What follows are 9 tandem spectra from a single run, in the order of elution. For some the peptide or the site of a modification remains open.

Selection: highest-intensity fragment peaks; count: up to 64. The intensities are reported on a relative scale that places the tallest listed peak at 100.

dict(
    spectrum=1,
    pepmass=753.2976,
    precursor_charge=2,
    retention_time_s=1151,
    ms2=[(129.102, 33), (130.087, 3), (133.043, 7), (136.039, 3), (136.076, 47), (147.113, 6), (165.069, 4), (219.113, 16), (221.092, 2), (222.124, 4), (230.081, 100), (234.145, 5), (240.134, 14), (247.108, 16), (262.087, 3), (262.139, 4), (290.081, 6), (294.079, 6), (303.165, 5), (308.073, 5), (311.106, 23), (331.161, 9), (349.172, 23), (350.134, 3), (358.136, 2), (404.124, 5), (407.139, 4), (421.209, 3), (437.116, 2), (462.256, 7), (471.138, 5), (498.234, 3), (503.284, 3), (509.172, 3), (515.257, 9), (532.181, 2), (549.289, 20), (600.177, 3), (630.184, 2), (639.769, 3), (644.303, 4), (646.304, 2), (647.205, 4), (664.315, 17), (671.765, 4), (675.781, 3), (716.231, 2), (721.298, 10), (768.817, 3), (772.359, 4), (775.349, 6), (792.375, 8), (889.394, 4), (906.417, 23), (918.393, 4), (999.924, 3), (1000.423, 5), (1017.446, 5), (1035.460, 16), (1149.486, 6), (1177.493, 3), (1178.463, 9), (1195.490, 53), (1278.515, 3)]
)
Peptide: YM[Oxidation]C[Carbamidomethyl]ENQDSIS[Formyl]SK 45% / YM[Oxidation]C[Carbamidomethyl]ENQDSISS[Formyl]K 45%
These differ only in where the modification sits.
What each peak is under the best match: 147.11 = y1; 234.15 = y2; 349.17 = y3; 462.26 = y4; 549.29 = y5; 664.32 = y6; 792.38 = y7; 906.42 = y8; 1035.46 = y9; 1195.49 = y10; 671.77 = y11 2+; 311.11 = b2; 471.14 = b3; 600.18 = b4; 129.10 = y1-H2O; 130.09 = y1-NH3; 331.16 = y3-H2O; 646.30 = y6-H2O; 775.35 = y7-NH3; 889.39 = y8-NH3; 1017.45 = y9-H2O; 1178.46 = y10-NH3; 639.77 = y11-CH4SO 2+; 247.11 = b2-CH4SO; 407.14 = b3-CH4SO; 721.30 = precursor-CH4SO 2+; 262.09 = int C[Carbamidomethyl]E-CO; 290.08 = int C[Carbamidomethyl]E; 308.07 = int M[Oxidation]C[Carbamidomethyl]; 358.14 = int NQD; 404.12 = int C[Carbamidomethyl]EN; 437.12 = int M[Oxidation]C[Carbamidomethyl]E; 532.18 = int C[Carbamidomethyl]ENQ; 133.04 = immonium C(cam); 136.08 = immonium Y

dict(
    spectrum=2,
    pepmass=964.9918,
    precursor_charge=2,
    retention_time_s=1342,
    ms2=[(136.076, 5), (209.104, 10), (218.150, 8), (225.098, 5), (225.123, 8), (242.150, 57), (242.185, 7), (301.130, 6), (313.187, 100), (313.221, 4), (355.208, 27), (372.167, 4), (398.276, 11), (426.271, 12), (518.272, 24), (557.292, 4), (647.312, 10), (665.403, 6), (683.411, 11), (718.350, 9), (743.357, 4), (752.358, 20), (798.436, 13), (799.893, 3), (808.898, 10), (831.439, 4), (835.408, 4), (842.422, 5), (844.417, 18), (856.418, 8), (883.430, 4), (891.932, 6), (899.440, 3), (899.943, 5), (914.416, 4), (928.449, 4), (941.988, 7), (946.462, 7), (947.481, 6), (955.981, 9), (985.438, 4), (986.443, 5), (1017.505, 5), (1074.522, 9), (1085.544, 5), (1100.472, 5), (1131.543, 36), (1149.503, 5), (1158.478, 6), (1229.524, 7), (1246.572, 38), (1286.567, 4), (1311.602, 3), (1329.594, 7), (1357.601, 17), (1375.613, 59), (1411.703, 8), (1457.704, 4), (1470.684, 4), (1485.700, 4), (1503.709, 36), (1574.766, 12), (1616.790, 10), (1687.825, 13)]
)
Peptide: LQALKEDGGAS[Formyl]LAEYHAK 90%
Molecular formula: C84H133N23O29
Calculated monoisotopic mass: 1927.9640 Da
What each peak is: 218.15 = y2; 355.21 = y3; 518.27 = y4; 647.31 = y5; 718.35 = y6; 831.44 = y7; 946.46 = y8; 1017.51 = y9; 1074.52 = y10; 1131.54 = y11; 1246.57 = y12; 1375.61 = y13; 1503.71 = y14; 752.36 = y14 2+; 1616.79 = y15; 808.90 = y15 2+; 1687.83 = y16; 844.42 = y16 2+; 242.15 = b2; 313.19 = b3; 426.27 = b4; 683.41 = b6; 798.44 = b7; 1411.70 = b14; 1574.77 = b15; 856.42 = b16 2+; 891.93 = b17 2+; 928.45 = y8-H2O; 1357.60 = y13-H2O; 1485.70 = y14-H2O; 743.36 = y14-H2O 2+; 799.89 = y15-H2O 2+; 835.41 = y16-H2O 2+; 899.44 = y17-H2O 2+; 225.12 = b2-NH3; 665.40 = b6-H2O; 883.43 = b17-NH3 2+; 398.28 = a4; 955.98 = precursor-H2O 2+; 209.10 = int HA; 242.19 = int LK; 301.13 = int YH; 313.22 = int ALK; 372.17 = int YHA; 136.08 = immonium Y; 899.94 = y17-H2O 2+ isotope

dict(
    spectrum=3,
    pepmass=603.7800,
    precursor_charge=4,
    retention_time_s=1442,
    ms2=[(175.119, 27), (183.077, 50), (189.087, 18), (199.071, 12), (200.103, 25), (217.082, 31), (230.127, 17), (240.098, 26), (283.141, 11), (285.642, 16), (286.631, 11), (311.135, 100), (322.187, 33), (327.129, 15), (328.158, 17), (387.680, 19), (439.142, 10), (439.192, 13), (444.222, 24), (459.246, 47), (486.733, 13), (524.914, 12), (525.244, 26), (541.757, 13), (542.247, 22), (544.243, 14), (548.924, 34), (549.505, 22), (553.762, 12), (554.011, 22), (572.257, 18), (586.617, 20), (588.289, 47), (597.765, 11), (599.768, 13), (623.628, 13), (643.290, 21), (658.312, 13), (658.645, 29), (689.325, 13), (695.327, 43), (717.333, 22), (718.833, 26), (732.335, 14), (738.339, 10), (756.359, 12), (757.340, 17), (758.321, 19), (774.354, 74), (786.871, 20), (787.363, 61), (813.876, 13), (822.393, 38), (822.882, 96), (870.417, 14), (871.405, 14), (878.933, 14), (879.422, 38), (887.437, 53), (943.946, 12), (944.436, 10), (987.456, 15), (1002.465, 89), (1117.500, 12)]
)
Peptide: no reliable match

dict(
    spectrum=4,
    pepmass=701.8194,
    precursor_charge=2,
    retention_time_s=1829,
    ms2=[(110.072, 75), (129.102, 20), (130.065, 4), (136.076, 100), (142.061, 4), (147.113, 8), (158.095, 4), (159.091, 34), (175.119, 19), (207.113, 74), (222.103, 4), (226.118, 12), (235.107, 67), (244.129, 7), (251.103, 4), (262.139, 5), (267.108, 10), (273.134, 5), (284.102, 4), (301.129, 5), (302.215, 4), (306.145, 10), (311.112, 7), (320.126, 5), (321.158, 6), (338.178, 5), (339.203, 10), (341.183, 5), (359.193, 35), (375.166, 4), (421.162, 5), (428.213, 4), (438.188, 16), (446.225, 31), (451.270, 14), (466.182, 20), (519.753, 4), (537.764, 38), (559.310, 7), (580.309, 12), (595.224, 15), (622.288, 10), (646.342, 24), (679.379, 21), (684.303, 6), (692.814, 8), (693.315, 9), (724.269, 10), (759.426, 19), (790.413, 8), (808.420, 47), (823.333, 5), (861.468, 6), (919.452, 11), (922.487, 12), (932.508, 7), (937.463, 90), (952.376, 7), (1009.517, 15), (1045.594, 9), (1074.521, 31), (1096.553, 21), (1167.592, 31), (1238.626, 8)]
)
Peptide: [Formyl]-NWHEEVELYR 80% / none of these 20%
What each peak is: 175.12 = y1; 338.18 = y2; 451.27 = y3; 580.31 = y4; 679.38 = y5; 808.42 = y6; 937.46 = y7; 1074.52 = y8; 537.76 = y8 2+; 466.18 = b3; 595.22 = b4; 724.27 = b5; 823.33 = b6; 952.38 = b7; 158.10 = y1-NH3; 321.16 = y2-NH3; 790.41 = y6-H2O; 919.45 = y7-H2O; 622.29 = y9-NH3 2+; 311.11 = b2-H2O; 301.13 = a2; 438.19 = a3; 692.81 = precursor-H2O 2+; 693.32 = precursor-NH3 2+; 267.11 = int HE; 110.07 = immonium H; 136.08 = immonium Y; 159.09 = immonium W

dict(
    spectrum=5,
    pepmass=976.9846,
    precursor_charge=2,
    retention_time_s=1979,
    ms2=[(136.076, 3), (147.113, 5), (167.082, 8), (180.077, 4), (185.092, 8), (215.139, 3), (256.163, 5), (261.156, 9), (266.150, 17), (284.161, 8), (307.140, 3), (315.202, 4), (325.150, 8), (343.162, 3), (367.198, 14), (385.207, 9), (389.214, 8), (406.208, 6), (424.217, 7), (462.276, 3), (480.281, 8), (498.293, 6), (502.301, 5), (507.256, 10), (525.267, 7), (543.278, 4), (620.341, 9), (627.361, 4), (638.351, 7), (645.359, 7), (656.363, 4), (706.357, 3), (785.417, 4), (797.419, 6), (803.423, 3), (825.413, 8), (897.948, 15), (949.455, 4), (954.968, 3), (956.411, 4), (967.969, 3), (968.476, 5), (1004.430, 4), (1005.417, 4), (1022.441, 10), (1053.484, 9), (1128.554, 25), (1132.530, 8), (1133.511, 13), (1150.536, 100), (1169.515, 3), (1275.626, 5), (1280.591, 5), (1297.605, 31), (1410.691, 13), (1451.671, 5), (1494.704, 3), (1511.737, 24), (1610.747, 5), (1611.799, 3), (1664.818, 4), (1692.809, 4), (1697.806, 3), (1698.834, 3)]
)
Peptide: SAPSVTLFPPSSEELGANK with a sodium ion in place of a proton (+21.982 Da) (unlocalised) 90%
What each peak is: 147.11 = y1; 261.16 = y2; 389.21 = y4; 502.30 = y5; 1053.48 = y10; 1150.54 = y11; 1297.61 = y12; 1410.69 = y13; 1511.74 = y14; 897.95 = y17 2+; 343.16 = b4; 543.28 = b6; 656.36 = b7; 803.42 = b8; 1451.67 = b14; 1692.81 = b17; 1132.53 = y11-H2O; 1133.51 = y11-NH3; 1494.70 = y14-NH3; 325.15 = b4-H2O; 424.22 = b5-H2O; 525.27 = b6-H2O; 638.35 = b7-H2O; 785.42 = b8-H2O; 1664.82 = a17; 968.48 = precursor-NH3 2+; 167.08 = int PS-H2O; 185.09 = int PS; 215.14 = int TL; 266.15 = int PSV-H2O; 284.16 = int PSV; 385.21 = int PSVT; 498.29 = int PSVTL; 645.36 = int PSVTLF

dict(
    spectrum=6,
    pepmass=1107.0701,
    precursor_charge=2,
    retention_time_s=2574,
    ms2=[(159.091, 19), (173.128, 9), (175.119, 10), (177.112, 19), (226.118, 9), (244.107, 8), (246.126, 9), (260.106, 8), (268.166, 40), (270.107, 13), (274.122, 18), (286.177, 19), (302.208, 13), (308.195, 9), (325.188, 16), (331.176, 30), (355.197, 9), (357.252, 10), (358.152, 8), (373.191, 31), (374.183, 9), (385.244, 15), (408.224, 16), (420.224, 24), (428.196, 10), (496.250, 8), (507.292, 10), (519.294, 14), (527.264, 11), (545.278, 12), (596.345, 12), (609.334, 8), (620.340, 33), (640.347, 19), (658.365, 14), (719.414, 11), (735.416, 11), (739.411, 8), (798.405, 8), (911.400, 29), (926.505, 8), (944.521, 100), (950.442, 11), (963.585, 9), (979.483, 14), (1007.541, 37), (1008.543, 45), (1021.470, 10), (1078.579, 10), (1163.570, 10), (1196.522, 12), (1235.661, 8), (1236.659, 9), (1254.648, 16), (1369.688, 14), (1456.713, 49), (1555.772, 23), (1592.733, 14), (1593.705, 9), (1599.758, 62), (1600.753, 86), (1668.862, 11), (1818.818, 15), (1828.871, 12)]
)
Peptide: ATLVC[Carbamidomethyl]LVSDFYPGAVTVAW[Oxidation]K 75% / none of these 25%
What each peak is: 420.22 = y3; 519.29 = y4; 620.34 = y5; 719.41 = y6; 944.52 = y9; 1254.65 = y11; 1369.69 = y12; 1456.71 = y13; 1555.77 = y14; 1668.86 = y15; 1828.87 = y16; 286.18 = b3; 385.24 = b4; 545.28 = b5; 658.37 = b6; 331.18 = y2-H2O; 926.51 = y9-H2O; 1236.66 = y11-H2O; 268.17 = b3-H2O; 527.26 = b5-H2O; 640.35 = b6-H2O; 739.41 = b7-H2O; 357.25 = a4; 226.12 = int PGA; 246.13 = int C[Carbamidomethyl]L-CO; 260.11 = int VC[Carbamidomethyl]; 274.12 = int C[Carbamidomethyl]L; 325.19 = int PGAV; 373.19 = int LVC[Carbamidomethyl]; 159.09 = immonium W

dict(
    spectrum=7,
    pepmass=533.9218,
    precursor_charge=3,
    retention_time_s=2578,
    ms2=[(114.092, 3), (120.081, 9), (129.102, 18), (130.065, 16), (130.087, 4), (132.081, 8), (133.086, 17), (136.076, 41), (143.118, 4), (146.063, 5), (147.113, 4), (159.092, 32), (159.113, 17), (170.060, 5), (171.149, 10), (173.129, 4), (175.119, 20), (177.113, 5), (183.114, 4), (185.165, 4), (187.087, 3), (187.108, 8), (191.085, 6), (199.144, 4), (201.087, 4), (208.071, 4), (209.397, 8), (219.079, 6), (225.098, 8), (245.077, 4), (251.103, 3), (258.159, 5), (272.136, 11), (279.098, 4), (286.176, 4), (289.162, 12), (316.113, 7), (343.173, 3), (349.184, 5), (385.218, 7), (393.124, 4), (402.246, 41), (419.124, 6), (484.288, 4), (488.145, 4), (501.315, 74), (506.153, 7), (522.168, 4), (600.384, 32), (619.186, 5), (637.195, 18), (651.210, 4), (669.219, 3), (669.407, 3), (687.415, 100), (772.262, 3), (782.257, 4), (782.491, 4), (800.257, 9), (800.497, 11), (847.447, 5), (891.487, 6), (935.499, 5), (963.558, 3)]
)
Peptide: MSCAEDYLSVVLNR 99%
Molecular formula: C67H110N18O23S2
Calculated monoisotopic mass: 1598.7433 Da
What each peak is: 175.12 = y1; 289.16 = y2; 402.25 = y3; 501.32 = y4; 600.38 = y5; 687.42 = y6; 800.50 = y7; 963.56 = y8; 219.08 = b2; 393.12 = b4; 522.17 = b5; 637.20 = b6; 800.26 = b7; 272.14 = y2-NH3; 385.22 = y3-NH3; 484.29 = y4-NH3; 669.41 = y6-H2O; 782.49 = y7-H2O; 619.19 = b6-H2O; 782.26 = b7-H2O; 191.09 = a2; 772.26 = a7; 159.11 = int SV-CO; 171.15 = int VV-CO; 187.11 = int SV; 199.14 = int VV; 201.09 = int AE; 245.08 = int ED; 251.10 = int DY-CO; 279.10 = int DY; 286.18 = int SVV; 316.11 = int AED; 419.12 = int CAED; 136.08 = immonium Y

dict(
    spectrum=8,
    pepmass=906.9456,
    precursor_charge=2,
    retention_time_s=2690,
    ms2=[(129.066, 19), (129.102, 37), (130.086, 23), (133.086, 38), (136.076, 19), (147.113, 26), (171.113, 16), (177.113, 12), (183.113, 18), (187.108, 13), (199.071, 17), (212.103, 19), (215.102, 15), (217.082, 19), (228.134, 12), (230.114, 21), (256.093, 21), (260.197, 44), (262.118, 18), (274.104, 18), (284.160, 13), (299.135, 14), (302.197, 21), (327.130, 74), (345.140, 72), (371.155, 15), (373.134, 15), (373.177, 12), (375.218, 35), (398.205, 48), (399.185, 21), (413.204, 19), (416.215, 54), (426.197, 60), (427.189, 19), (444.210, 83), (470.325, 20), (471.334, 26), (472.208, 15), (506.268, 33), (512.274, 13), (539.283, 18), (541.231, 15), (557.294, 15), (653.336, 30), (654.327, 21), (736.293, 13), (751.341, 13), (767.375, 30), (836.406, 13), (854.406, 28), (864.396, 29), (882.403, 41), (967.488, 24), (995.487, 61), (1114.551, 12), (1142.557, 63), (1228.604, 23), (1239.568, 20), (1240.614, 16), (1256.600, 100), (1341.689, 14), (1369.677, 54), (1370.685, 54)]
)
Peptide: AGTDVINFLS[Formyl]NFMDLK 90%
Molecular formula: C81H125N19O26S
Calculated monoisotopic mass: 1811.8764 Da
What each peak is: 147.11 = y1; 260.20 = y2; 506.27 = y4; 653.34 = y5; 767.38 = y6; 882.40 = y7; 995.49 = y8; 1142.56 = y9; 1256.60 = y10; 1369.68 = y11; 129.07 = b2; 230.11 = b3; 345.14 = b4; 444.21 = b5; 557.29 = b6; 129.10 = y1-H2O; 130.09 = y1-NH3; 864.40 = y7-H2O; 1239.57 = y10-NH3; 212.10 = b3-H2O; 327.13 = b4-H2O; 426.20 = b5-H2O; 539.28 = b6-H2O; 416.22 = a5; 187.11 = int DV-CO; 199.07 = int TD-H2O; 215.10 = int DV; 217.08 = int TD; 228.13 = int IN; 256.09 = int GTD-H2O; 262.12 = int NF; 274.10 = int GTD; 1370.69 = y11 isotope

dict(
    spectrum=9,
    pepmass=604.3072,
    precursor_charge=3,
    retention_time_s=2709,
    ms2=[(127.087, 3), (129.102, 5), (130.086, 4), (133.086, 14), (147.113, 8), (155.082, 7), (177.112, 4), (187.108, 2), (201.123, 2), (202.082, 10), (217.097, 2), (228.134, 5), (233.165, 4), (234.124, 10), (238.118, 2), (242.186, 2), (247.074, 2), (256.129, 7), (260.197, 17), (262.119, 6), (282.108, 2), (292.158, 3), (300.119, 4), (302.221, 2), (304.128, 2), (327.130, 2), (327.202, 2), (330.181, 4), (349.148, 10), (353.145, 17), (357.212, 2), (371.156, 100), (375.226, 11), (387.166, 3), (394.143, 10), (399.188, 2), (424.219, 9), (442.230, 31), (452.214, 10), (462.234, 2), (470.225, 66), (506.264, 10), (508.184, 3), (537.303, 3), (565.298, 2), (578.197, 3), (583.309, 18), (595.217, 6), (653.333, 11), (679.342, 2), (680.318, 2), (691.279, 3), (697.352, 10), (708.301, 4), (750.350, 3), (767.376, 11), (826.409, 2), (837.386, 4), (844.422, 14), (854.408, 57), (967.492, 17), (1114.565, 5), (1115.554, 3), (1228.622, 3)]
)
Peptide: [Delta:H(2)C(2)]-AGTDVINFLSNFMDLK 90%
Calculated monoisotopic mass: 1809.8971 Da
What each peak is: 147.11 = y1; 260.20 = y2; 375.23 = y3; 506.26 = y4; 653.33 = y5; 767.38 = y6; 854.41 = y7; 967.49 = y8; 1114.57 = y9; 155.08 = b2; 256.13 = b3; 371.16 = b4; 470.23 = b5; 583.31 = b6; 697.35 = b7; 844.42 = b8; 129.10 = y1-H2O; 130.09 = y1-NH3; 242.19 = y2-H2O; 357.21 = y3-H2O; 750.35 = y6-NH3; 837.39 = y7-NH3; 238.12 = b3-H2O; 353.15 = b4-H2O; 452.21 = b5-H2O; 565.30 = b6-H2O; 679.34 = b7-H2O; 826.41 = b8-H2O; 127.09 = a2; 228.13 = a3; 442.23 = a5; 201.12 = int LS; 202.08 = int SN; 234.12 = int NF-CO; 247.07 = int MD; 262.12 = int NF; 327.20 = int VIN; 349.15 = int SNF; 394.14 = int FMD; 462.23 = int NFLS; 508.18 = int NFMD

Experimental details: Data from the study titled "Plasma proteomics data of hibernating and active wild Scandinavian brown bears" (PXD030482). Derived from Ursus arctos arctos. EDTA plasma denatured with deoxycholate, reduced, alkylated, 50K MWCO filtration, permeate trypsin digested, StageTip desalted; nanoLC (C18, 60 min gradient) Q Exactive HF, data-dependent top-20 HCD, positive mode. Recorded for this sample: material: blood plasma (EDTA); extract: 50K MWCO filter permeate. Digestion of the proteins employed trypsin. Fragmentation was carried out by HCD, with Q Exactive HF as the instrument.